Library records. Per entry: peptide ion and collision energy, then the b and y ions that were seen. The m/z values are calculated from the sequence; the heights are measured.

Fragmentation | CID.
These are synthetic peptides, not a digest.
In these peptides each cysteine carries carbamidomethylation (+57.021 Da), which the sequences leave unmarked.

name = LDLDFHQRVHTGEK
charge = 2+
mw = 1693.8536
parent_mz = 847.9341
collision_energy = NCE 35
# Ion m/z	height	label
333.177	50	y3
434.225	110	y4
435.211	20	b7++
457.229	20	b4
513.262	10	b8++
546.289	70	y9++
571.283	80	y5
604.298	20	b5
619.823	550	y10++
631.325	50	b10++
670.352	70	y6
677.337	50	y11++
681.849	30	b11++
710.360	40	b12++
733.879	1000	y12++
741.357	80	b6
774.881	490	b13++
791.392	40	y13++
826.453	110	y7
869.415	50	b7
954.512	90	y8
1025.516	120	b8
1091.570	80	y9
1124.585	140	b9
1238.639	30	y10
1261.644	160	b10
1362.691	20	b11
$$$$

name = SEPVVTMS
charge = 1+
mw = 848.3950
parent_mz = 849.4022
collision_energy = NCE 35
# Ion m/z	height	label
314.135	30	b3
413.203	80	b4
437.206	70	y4
512.271	420	b5
613.319	320	b6
633.328	880	y6
744.360	1000	b7
$$$$

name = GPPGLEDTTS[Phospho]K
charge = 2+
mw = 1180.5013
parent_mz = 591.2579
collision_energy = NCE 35
# Ion m/z	height	label
252.134	80	b3
309.156	70	b4
314.111	30	y2
316.120	20	y5++
380.642	30	y6++
415.159	50	y3
422.240	320	b5
437.184	10	y7++
465.694	340	y8++
514.221	410	y9++
516.207	170	y4
551.282	270	b6
562.747	1000	y10++
631.233	140	y5
666.309	100	b7
760.276	170	y6
767.357	40	b8
868.405	40	b9
873.360	90	y7
930.382	300	y8
1027.434	690	y9
1035.403	50	b10
$$$$

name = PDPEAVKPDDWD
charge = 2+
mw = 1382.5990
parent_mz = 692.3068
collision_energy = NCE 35
# Ion m/z	height	label
213.087	50	b2
310.140	10	b3
320.124	50	y2
369.195	20	b7++
435.151	10	y3
439.182	50	b4
510.219	90	b5
532.748	60	b10++
537.741	20	y9++
550.178	10	y4
586.267	1000	y10++
609.288	430	b6
625.788	290	b11++
643.780	160	y11++
647.231	360	y5
737.383	140	b7
775.326	350	y6
834.436	20	b8
874.394	110	y7
945.431	150	y8
949.463	40	b9
1064.490	110	b10
1074.474	30	y9
1171.527	350	y10
1286.554	10	y11
$$$$

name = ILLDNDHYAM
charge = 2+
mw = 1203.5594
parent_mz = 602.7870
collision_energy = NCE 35
# Ion m/z	height	label
221.095	20	y2
227.175	300	b2
340.259	50	b3
384.159	10	y3
455.286	70	b4
489.703	160	y8++
492.743	40	b8++
521.218	40	y4
528.261	250	b9++
546.245	110	y9++
569.329	30	b5
636.245	40	y5
684.356	20	b6
750.288	120	y6
821.415	50	b7
865.315	320	y7
978.399	1000	y8
984.479	60	b8
1055.516	180	b9
1091.483	60	y9
$$$$

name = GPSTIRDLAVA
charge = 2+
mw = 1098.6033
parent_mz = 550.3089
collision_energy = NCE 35
# Ion m/z	height	label
189.123	70	y2
260.160	10	y3
456.245	130	b5
488.271	120	y5
505.785	1000	b10++
612.346	50	b6
644.373	30	y6
727.373	10	b7
757.457	20	y7
840.457	70	b8
911.495	260	b9
$$$$

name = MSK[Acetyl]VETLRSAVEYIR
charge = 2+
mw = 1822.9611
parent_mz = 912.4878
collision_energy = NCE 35
# Ion m/z	height	label
288.203	30	y2
389.185	200	b3
416.218	60	b7++
419.227	30	y7++
451.266	500	y3
488.254	150	b4
494.268	50	b8++
497.277	100	y8++
553.819	70	y9++
573.303	80	b10++
580.309	200	y4
604.343	510	y10++
617.296	60	b5
622.837	30	b11++
668.865	120	y11++
679.377	130	y5
687.358	50	b12++
718.344	80	b6
750.414	180	y6
768.890	70	b13++
803.452	180	y13++
825.432	30	b14++
831.428	40	b7
837.446	770	y7
846.968	100	y14++
987.529	260	b8
993.548	40	y8
1074.561	90	b9
1106.632	30	y9
1145.598	150	b10
1207.679	40	y10
1244.667	250	b11
1336.722	80	y11
1373.709	1000	b12
1435.790	30	y12
1536.773	250	b13
1605.896	20	y13
1649.857	520	b14
$$$$

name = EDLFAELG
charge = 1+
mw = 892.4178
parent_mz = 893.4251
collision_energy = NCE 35
# Ion m/z	height	label
505.229	20	b4
536.271	10	y5
576.266	70	b5
649.356	10	y6
705.309	300	b6
818.393	1000	b7
$$$$

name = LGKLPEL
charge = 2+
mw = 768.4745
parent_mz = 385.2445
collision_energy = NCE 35
# Ion m/z	height	label
132.102	300	y1
171.113	100	b2
261.145	20	y2
299.208	80	b3
300.192	20	y5++
319.697	470	b6++
328.703	30	y6++
358.197	250	y3
412.292	200	b4
471.281	60	y4
509.345	60	b5
599.376	240	y5
638.387	1000	b6
656.398	770	y6
$$$$

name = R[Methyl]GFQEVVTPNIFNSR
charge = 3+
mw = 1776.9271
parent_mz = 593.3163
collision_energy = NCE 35
# Ion m/z	height	label
262.151	20	y2
316.661	30	b5++
366.195	160	b6++
375.214	20	b3
376.194	50	y3
415.730	530	b7++
424.225	1000	y7++
466.253	730	b8++
474.749	580	y8++
503.272	50	b4
514.780	20	b9++
523.262	190	y4
524.283	220	y9++
571.801	120	b10++
573.817	50	y10++
628.343	140	b11++
632.315	170	b5
636.346	40	y5
701.878	40	b12++
702.367	70	y12++
731.383	300	b6
750.389	80	y6
758.899	50	b13++
775.902	20	y13++
802.415	20	b14++
830.452	280	b7
847.442	650	y7
931.500	340	b8
948.490	270	y8
1047.558	90	y9
$$$$

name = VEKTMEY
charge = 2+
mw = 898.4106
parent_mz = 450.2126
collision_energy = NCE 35
# Ion m/z	height	label
182.081	430	y1
229.118	350	b2
311.124	50	y2
336.157	20	y5++
357.213	40	b3
359.676	110	b6++
442.164	170	y3
458.261	20	b4
543.212	40	y4
589.301	300	b5
671.307	1000	y5
718.344	650	b6
800.349	260	y6
$$$$

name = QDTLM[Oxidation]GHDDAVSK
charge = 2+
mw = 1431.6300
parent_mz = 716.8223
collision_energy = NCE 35
# Ion m/z	height	label
404.250	286	y4
519.277	286	y5
595.280	1000	y11++
634.304	143	y6
828.385	428	y8
975.420	286	y9
1199.500	143	b11
$$$$